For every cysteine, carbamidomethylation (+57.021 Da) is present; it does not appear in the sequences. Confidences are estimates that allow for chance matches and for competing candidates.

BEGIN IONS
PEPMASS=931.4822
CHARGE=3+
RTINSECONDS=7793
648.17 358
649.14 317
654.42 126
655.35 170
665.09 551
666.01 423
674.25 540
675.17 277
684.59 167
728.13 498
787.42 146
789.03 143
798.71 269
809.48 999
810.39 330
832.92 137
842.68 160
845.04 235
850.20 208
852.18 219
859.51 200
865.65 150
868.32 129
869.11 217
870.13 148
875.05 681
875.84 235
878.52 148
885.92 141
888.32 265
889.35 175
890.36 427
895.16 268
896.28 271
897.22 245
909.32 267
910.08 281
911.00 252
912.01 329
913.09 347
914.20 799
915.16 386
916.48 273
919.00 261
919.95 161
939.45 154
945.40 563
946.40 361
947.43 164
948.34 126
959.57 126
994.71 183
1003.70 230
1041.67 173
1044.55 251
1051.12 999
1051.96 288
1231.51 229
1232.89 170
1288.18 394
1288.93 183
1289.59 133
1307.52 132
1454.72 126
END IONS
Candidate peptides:
1. ILAGELDNIPEAAFYMVGTIEDVIAK [90%]
Formula: C127H202N28O40S
Precursor mass error: -3.8 ppm
Intensity explained: 39%
Cleavages seen: 10 of 25
Neutral mass: 2791.425 Da
Order taken from the database: I1-I9, P10-A13, E21-I24, A25-K26
Peak labels:
b13^2: 654.42
y6: 674.25
y6 iso1: 675.17
b14^2: 728.13
y7: 787.42
b15^2: 809.48
b16^2: 875.05
y8: 888.32
y8 iso1: 889.35
b9: 939.45
y9: 945.40
y9 iso1: 946.40
b19-H2O^2: 994.71
b19^2: 1003.70
y10: 1044.55
b20-H2O^2: 1051.12
b24^2: 1288.18
b13: 1307.52
b14: 1454.72

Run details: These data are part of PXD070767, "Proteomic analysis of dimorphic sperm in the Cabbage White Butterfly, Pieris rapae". Sample origin: Pieris rapae rapae. Conditions of this sample: health: wild-caught adult male. Proteins were digested with trypsin. Fragmentation by CID; spectra measured on Orbitrap Fusion Lumos. Fragments were measured at unit resolution, so match them within 0.5 m/z.